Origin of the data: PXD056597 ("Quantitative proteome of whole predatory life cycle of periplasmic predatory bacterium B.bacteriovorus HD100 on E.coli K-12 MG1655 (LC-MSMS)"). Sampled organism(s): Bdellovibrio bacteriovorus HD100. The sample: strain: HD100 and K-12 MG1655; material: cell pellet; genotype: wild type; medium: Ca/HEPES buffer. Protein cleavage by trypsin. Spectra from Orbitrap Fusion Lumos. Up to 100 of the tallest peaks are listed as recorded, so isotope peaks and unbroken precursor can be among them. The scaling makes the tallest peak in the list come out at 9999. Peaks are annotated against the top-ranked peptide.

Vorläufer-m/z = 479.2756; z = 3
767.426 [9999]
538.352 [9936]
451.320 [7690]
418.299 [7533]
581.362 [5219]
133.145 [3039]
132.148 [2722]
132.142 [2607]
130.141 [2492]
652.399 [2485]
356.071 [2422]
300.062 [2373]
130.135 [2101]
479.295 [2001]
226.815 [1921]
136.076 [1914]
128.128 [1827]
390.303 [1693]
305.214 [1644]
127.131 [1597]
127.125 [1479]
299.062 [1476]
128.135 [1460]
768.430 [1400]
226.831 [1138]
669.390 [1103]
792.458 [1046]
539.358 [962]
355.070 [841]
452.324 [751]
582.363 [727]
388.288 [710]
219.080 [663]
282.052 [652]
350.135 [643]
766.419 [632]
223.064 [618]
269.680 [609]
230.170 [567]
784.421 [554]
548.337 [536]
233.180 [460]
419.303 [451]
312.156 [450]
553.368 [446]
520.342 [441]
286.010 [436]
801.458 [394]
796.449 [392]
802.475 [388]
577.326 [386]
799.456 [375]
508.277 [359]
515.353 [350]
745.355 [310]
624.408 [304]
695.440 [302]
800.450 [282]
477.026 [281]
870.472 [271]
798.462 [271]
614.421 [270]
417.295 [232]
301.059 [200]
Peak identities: b4 = 767.426; y2 = 538.352; y1 = 451.320; b1 = 418.299; b2 = 581.362; reporter = 133.145; reporter = 132.148; reporter = 132.142; reporter = 130.141; b3 = 652.399; reporter = 130.135; immonium Y = 136.076; reporter = 128.128; a1 = 390.303; cleaved tag = 305.214; reporter = 127.131; reporter = 127.125; reporter = 128.135; b4 isotope = 768.430; y3 = 669.390; y2 isotope = 539.358; y1 isotope = 452.324; b2 isotope = 582.363; internal MS = 219.080; internal YAD = 350.135; y2++ = 269.680; y4 = 784.421; b1 isotope = 419.303; a2 = 553.368; y2-H2O = 520.342; a3 = 624.408
Interpretation: [TMTpro]-IYADMSK[TMTpro]
Confidence in the match: 99%
Modified residues: a TMTpro tag on the N-terminus and a TMTpro tag on K7
Monoisotopic mass: 1434.8038 Da
Cleavages seen: 6 of 6
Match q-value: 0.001
Order not shown by the fragments: none